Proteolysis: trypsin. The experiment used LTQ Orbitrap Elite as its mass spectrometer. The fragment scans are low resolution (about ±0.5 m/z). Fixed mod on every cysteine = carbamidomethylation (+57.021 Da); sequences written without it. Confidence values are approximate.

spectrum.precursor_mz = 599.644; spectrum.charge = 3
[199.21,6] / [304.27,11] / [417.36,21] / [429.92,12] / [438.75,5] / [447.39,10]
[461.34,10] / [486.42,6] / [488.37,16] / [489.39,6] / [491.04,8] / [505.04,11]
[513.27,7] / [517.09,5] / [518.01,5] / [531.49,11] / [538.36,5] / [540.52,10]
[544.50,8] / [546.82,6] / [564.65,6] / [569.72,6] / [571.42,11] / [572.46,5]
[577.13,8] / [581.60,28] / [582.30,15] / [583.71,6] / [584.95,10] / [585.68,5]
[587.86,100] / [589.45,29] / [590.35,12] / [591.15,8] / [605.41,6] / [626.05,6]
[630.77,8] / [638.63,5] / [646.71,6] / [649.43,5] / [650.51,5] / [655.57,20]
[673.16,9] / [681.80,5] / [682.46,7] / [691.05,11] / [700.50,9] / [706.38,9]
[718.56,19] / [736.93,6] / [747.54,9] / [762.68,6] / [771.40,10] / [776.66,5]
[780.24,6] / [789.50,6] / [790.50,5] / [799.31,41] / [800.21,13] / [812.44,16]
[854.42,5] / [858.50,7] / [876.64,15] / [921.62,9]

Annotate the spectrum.
304.27,y2
417.36,y3
429.92,y8-H2O++
438.75,y8++
461.34,b7++
488.37,y4
489.39,y4 13C
505.04,b8++
531.49,b9-H2O++
540.52,b9++
571.42,y5-H2O
587.86,y10++
589.45,y5
590.35,y5 13C
655.57,b11++
691.05,b12++
700.50,y6-H2O or y12-H2O++
718.56,y6
747.54,b13++
789.50,y7
858.50,y8-H2O
876.64,y8
921.62,b7

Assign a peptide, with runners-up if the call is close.
EIHELWLSAETALER
Confidence in the match: 99%
Other possibilities: -

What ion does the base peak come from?
It is y10++ at m/z 587.86: the last 10 residues (WLSAETALER), charge 2+.

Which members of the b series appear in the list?
b7, b8, b9, b11, b12 and b13.

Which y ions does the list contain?
y2, y3, y4, y5, y6, y7, y8 and y10.

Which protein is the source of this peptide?
Uncharacterized protein (Tb11.01.3300, Q383D1), residues 69 to 83.